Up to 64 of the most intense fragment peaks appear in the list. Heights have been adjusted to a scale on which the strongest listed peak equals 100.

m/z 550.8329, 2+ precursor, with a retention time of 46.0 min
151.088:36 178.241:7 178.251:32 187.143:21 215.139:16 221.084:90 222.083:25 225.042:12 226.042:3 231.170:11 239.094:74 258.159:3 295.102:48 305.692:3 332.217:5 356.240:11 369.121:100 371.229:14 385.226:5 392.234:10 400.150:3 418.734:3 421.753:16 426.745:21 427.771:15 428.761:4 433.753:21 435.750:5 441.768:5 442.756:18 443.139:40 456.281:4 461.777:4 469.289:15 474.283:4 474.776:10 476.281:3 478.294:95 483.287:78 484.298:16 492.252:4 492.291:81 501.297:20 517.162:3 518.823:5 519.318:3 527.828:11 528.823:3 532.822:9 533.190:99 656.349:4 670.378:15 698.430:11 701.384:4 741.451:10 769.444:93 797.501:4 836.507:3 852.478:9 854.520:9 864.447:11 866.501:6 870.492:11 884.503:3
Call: RAKQWVTLV
Certainty: 99%
Lower-ranked matches: none
Modifications: none
Chemical formula: C51H85N15O12
Mass error: +0.9 ppm
Share of listed intensity explained: 28%
Bond coverage: 6 of 8
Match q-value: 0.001
Species: Homo sapiens
Measured neutral mass: 1099.651 Da
Stretches of unproven order: R1-K3
Annotation:
231.170 y(2)
332.217 y(3)
356.240 b(3)
484.298 b(4)
670.378 b(5)
769.444 b(6)
385.226 b(6)^2
870.492 b(7)
435.750 b(7)^2
492.291 b(8)^2
852.478 b(7)-H2O
426.745 b(7)-H2O^2
483.287 b(8)-H2O^2
741.451 a(6)

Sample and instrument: Species: Homo sapiens. A protease was not used on the sample before the peptides were measured. The data were collected using CID fragmentation.